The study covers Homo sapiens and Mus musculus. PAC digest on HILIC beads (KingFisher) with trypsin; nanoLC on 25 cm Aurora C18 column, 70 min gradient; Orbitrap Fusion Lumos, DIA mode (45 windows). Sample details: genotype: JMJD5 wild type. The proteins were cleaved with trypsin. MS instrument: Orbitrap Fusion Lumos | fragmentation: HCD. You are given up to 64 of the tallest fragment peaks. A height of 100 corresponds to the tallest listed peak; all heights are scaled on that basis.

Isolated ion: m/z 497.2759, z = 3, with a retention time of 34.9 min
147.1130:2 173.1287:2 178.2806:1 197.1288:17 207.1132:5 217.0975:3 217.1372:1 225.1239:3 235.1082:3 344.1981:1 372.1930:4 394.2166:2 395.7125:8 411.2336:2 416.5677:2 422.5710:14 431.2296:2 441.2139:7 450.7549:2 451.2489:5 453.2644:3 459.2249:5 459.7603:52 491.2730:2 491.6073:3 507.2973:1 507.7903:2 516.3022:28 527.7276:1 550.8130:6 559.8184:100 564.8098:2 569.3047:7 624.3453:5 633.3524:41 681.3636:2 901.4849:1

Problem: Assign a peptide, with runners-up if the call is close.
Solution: [Gln->pyro-Glu]-QLFSLPSRTRSSK (99%)

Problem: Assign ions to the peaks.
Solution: 147.11 (y1), 411.23 (y7++), 459.76 (y8++), 516.30 (y9++), 559.82 (y10++), 633.35 (y11++), 422.57 (y11+++), 225.12 (b2), 372.19 (b3), 459.22 (b4), 901.48 (y8-NH3), 450.75 (y8-H2O++), 451.25 (y8-NH3++), 507.30 (y9-H2O++), 507.79 (y9-NH3++), 550.81 (y10-H2O++), 624.35 (y11-H2O++), 207.11 (b2-H2O), 441.21 (b4-H2O), 197.13 (a2), 344.20 (a3), 431.23 (a4), 491.27 (prec-H2O+++), 217.10 (internal FS-H2O), 235.11 (internal FS), 491.61 (prec-H2O+++ 13C)